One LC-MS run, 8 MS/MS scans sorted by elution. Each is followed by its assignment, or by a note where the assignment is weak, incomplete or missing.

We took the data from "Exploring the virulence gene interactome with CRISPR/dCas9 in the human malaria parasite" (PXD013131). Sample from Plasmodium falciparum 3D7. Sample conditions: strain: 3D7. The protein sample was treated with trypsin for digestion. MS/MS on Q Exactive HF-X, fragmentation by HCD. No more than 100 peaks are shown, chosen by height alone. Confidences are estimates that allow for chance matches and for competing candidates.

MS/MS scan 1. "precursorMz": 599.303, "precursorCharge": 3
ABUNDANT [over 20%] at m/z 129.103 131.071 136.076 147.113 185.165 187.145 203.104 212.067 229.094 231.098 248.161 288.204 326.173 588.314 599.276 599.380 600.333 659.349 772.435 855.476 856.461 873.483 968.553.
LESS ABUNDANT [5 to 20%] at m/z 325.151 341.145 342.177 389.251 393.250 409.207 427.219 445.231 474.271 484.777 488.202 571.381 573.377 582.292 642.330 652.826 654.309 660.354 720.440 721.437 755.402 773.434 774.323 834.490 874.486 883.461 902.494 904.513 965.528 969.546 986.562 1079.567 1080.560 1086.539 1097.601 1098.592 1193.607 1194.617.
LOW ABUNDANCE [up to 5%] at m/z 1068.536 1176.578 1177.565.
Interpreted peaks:
147.113  y1
389.251  y3
573.377  y5
720.440  y6
834.490  y7
965.528  y8
1079.567  y9
1193.607  y10
229.094  b2
342.177  b3
129.103  y1-H2O
1176.578  y10-NH3
652.826  y11-NH3++
212.067  b2-NH3
325.151  b3-NH3
721.437  y6 M+1
1194.617  y10 M+1
Hits: {"NNLMQNNMNFALNKK isolated at M+2": "90%"}
Mods: none | Taxon: Plasmodium falciparum | Stretches of unproven order: M4-Q5, A11-L12, N13-K14

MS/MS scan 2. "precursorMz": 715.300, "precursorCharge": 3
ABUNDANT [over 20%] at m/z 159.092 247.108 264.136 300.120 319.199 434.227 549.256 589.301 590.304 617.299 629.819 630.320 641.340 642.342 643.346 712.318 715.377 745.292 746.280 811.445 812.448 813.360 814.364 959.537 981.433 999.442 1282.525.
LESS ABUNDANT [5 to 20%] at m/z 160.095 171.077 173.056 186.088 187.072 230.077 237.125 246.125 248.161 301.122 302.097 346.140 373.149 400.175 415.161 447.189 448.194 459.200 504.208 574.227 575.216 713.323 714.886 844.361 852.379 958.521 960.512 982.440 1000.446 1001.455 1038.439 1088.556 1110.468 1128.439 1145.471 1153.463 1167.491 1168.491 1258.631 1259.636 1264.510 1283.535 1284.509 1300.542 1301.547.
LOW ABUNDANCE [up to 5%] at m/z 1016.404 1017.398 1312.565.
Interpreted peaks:
248.161  y2
319.199  y3
434.227  y4
549.256  y5
712.318  y6
813.360  y7
999.442  y8
1110.468  y9
1167.491  y10
1282.525  y11
1145.471  b11
981.433  y8-H2O
1264.510  y11-H2O
346.140  b3-NH3
459.200  b4-H2O
574.227  b5-H2O
575.216  b5-NH3
745.292  b7-H2O
746.280  b7-NH3
844.361  b8-H2O
1016.404  b10-H2O
1017.398  b10-NH3
1128.439  b11-NH3
264.136  a2
173.056  int. DG
186.088  int. AN
187.072  int. DA
230.077  int. ND
302.097  int. DDA
415.161  int. ANDN
159.092  immonium W
160.095  immonium W M+1
713.323  y6 M+1
814.364  y7 M+1
982.440  y8-H2O M+1
1000.446  y8 M+1
1001.455  y8 M+2
1168.491  y10 M+1
1283.535  y11 M+1
Hits: {"QYANDNGVDGE(-h2o)WTYDDATK": "85%", "something else": "15%"}
Mods: dehydration on E11 | Taxon: Streptococcus sp. | Stretches of unproven order: Q1-V8, T18-K19

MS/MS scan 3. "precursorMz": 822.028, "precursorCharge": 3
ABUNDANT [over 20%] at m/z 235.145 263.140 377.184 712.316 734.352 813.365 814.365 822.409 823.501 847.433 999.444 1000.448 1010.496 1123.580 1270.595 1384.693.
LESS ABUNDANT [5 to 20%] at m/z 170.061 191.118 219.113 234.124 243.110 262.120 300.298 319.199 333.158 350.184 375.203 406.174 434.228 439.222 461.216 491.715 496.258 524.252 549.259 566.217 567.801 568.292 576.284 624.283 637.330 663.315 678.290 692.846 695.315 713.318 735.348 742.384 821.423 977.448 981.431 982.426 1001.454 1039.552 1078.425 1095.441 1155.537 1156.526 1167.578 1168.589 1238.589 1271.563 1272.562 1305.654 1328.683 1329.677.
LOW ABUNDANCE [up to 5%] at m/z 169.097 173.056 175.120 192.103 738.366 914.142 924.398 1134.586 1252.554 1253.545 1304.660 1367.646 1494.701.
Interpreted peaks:
319.199  y3
434.228  y4
549.259  y5
712.316  y6
813.365  y7
999.444  y8
1155.537  y10
219.113  b2
333.158  b3
461.216  b4
624.283  b5
695.315  b6
924.398  b8
1095.441  b10
981.431  y8-H2O
491.715  y8-NH3++
1252.554  y11-H2O
678.290  b6-NH3
1078.425  b10-NH3
191.118  a2
406.174  int. NQY
713.318  y6 M+1
814.365  y7 M+1
982.426  y8-H2O M+1
1000.448  y8 M+1
1001.454  y8 M+2
Hits: {"AFNQYANDNGVDGVWTYDDATK": "75%", "something else": "25%"}

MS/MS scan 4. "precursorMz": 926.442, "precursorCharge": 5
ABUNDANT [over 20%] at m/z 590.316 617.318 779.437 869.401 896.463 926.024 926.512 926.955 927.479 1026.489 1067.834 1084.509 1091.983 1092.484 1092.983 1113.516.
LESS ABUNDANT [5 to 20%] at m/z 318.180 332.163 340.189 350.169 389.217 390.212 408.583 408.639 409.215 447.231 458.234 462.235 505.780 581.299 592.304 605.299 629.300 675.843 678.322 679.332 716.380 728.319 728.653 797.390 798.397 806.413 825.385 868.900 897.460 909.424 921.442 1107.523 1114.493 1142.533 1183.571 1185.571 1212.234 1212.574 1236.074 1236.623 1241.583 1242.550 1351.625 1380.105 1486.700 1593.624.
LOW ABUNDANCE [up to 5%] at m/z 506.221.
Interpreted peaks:
678.322  y6
806.413  y7
921.442  y8
1084.509  y9
1183.571  y10
592.304  y10++
1486.700  y13
825.385  y14++
462.235  b4
1185.571  b11-H2O
350.169  int. SYV
389.217  int. QFL
Hits: {"SVQFLEDSSPLSHPIRPESYVSMENFYTTTVYDKGSEVMR isolated at M+2": "55%", "something else": "45%"}

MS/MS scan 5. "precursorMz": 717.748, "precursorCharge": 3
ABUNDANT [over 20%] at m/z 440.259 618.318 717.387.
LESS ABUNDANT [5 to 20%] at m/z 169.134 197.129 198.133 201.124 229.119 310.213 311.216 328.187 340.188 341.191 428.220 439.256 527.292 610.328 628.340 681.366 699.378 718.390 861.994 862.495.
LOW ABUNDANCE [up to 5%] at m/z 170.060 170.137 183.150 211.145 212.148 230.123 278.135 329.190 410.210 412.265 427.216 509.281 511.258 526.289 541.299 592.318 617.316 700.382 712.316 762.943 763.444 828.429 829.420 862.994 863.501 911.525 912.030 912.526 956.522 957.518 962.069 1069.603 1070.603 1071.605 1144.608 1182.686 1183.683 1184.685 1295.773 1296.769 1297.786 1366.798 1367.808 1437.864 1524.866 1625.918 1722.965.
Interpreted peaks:
699.378  y6
828.429  y7
956.522  y8
1069.603  y9
1182.686  y10
1295.773  y11
1366.798  y12
1437.864  y13
1524.866  y14
762.943  y14++
1625.918  y15
1722.965  y16
861.994  y16++
911.525  y17++
229.119  b2
328.187  b3
681.366  y6-H2O
526.289  y9-H2O++
201.124  a2
541.299  int. PTSAAL
230.123  b2 M+1
329.190  b3 M+1
700.382  y6 M+1
763.444  y14++ M+1
862.495  y16++ M+1
862.994  y16++ M+2
863.501  y16++ M+3
912.030  y17++ M+1
912.526  y17++ M+2
957.518  y8 M+1
1070.603  y9 M+1
1071.605  y9 M+2
1183.683  y10 M+1
1184.685  y10 M+2
1296.769  y11 M+1
1367.808  y12 M+1
Hits: {"VEVVPTSAALILKELNEAPR isolated at M+2": "99%"}
Mods: none | Taxon: Plasmodium falciparum | Stretches of unproven order: V1-E2, L15-R20

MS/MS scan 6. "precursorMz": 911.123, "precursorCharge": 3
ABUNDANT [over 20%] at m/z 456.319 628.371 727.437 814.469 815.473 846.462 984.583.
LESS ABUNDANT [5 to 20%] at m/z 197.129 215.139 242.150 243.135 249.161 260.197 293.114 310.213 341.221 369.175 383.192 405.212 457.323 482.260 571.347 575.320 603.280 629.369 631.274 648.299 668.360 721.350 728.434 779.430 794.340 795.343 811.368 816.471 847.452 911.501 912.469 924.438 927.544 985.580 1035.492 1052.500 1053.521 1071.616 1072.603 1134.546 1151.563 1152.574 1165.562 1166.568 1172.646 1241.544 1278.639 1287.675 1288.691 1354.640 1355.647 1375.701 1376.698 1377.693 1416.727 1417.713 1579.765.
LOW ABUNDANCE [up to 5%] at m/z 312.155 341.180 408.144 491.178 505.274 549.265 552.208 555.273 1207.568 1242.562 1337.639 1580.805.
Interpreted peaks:
260.197  y2
456.319  y4
571.347  y5
628.371  y6
727.437  y7
814.469  y8
927.544  y9
984.583  y10
1071.616  y11
1172.646  y12
1287.675  y13
1416.727  y14
1579.765  y15
243.135  b2
648.299  b6
811.368  b7
924.438  b8
1052.500  b9
1151.563  b10
1207.568  y22-NH3++
631.274  b6-NH3
794.340  b7-NH3
1035.492  b9-NH3
1134.546  b10-NH3
215.139  a2
197.129  int. PV
242.150  int. IQ
293.114  int. YE
310.213  int. PVI
312.155  int. DPV
341.221  int. IQV
369.175  int. VGDP
405.212  int. YIQ
408.144  int. YED
457.323  y4 M+1
629.369  y6 M+1
728.434  y7 M+1
795.343  b7-NH3 M+1
815.473  y8 M+1
816.471  y8 M+2
985.580  y10 M+1
1152.574  b10 M+1
Hits: {"LEGNYAYIQVYEDTSGLSVGDPVIK isolated at M+1": "99%"}
Mods: none | Taxon: Plasmodium falciparum | Stretches of unproven order: L1-E2, G3-A6, P22-V23, I24-K25

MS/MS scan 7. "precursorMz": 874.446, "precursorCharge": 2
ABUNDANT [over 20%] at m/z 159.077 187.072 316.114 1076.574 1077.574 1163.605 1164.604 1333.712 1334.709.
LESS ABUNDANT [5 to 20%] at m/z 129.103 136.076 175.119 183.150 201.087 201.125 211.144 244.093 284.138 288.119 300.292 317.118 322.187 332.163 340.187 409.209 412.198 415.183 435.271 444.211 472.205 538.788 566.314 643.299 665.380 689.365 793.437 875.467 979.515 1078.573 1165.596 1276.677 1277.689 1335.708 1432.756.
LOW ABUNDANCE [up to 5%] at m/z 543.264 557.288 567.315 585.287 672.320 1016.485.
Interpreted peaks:
175.119  y1
322.187  y2
435.271  y3
566.314  y4
665.380  y5
793.437  y6
979.515  y7
1076.574  y8
538.788  y8++
1163.605  y9
1276.677  y10
1333.712  y11
1432.756  y12
187.072  b2
316.114  b3
415.183  b4
472.205  b5
585.287  b6
672.320  b7
159.077  a2
288.119  a3
444.211  a5
201.087  int. AE
201.125  int. LS
284.138  int. PW
412.198  int. PWQ
317.118  b3 M+1
567.315  y4 M+1
1077.574  y8 M+1
1078.573  y8 M+2
1164.604  y9 M+1
1277.689  y10 M+1
1334.709  y11 M+1
1335.708  y11 M+2
Hits: {"DAEVGLSPWQVMLFR": "99%"}
Mods: none | Taxon: Bos taurus | Stretches of unproven order: D1-A2

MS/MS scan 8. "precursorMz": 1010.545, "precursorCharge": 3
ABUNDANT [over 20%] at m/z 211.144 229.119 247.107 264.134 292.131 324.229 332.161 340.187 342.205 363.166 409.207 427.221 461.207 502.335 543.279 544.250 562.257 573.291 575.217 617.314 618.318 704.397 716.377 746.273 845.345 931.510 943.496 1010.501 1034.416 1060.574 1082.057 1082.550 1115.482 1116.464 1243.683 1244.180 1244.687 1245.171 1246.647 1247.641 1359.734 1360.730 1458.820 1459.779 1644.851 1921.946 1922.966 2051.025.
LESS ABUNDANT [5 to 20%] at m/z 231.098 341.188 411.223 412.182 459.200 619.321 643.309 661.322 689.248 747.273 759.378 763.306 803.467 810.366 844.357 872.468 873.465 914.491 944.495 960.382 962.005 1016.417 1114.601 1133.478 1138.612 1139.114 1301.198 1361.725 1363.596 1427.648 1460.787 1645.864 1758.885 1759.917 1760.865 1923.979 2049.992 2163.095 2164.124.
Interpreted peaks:
502.335  y4
704.397  y6
803.467  y7
931.510  y8
1060.574  y9
1246.647  y10
1359.734  y11
1458.820  y12
1644.851  y13
2163.095  y17
1082.057  y17++
1138.612  y18++
1243.683  y20++
229.119  b2
342.205  b3
543.279  b5
914.491  y8-NH3
411.223  b4-H2O
324.229  int. PLL
1082.550  y17++ M+1
1139.114  y18++ M+1
1244.180  y20++ M+1
1244.687  y20++ M+2
1247.641  y10 M+1
1360.730  y11 M+1
1361.725  y11 M+2
1645.864  y13 M+1
Hits: {"IDLSNPLLLQYNWVIWEQVSDNKIK isolated at M+1": "99%"}
Mods: none | Taxon: Plasmodium falciparum | Stretches of unproven order: I1-D2, S4-N5, P6-L7, L9-N12, S20-D21, N22-K25